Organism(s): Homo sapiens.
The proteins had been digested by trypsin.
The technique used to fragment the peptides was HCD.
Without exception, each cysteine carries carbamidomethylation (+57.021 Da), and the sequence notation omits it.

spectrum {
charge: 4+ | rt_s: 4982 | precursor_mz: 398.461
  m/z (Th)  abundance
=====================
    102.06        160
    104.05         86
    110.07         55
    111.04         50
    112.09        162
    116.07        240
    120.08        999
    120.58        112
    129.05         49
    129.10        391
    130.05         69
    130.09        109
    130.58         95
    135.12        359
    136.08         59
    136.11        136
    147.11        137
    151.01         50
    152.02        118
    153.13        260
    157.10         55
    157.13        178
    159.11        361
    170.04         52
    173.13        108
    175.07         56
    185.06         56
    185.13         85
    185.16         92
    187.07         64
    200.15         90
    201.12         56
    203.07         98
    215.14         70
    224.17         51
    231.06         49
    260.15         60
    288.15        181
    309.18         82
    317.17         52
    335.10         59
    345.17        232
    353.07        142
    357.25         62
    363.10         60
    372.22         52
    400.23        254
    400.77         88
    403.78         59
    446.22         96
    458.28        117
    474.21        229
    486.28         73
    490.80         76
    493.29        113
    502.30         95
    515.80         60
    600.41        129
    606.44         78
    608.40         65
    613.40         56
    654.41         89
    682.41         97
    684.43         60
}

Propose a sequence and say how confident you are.
RMGESDDSILRLAK - 0.99

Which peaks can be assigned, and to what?
102.06: immonium E | 104.05: immonium M | 112.09: immonium R-NH3 | 129.10: y1-H2O+ | 130.09: y1-NH3+ | 147.11: y1+ | 201.12: y2-NH3+ | 260.15: a2+ | 288.15: b2+ | 317.17: a3+ | 345.17: b3+ | 357.25: y6++ | 400.77: y7++ | 446.22: a4+ | 458.28: y8++ | 474.21: b4+ | 515.80: y9++ | 600.41: y5+

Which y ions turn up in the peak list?
y1, y5, y6, y7, y8 and y9.

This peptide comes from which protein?
Small ribosomal subunit protein eS21 (RPS21, P63220), residues 61 to 74.

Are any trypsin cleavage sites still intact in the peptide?
2 missed, following R1 and R11.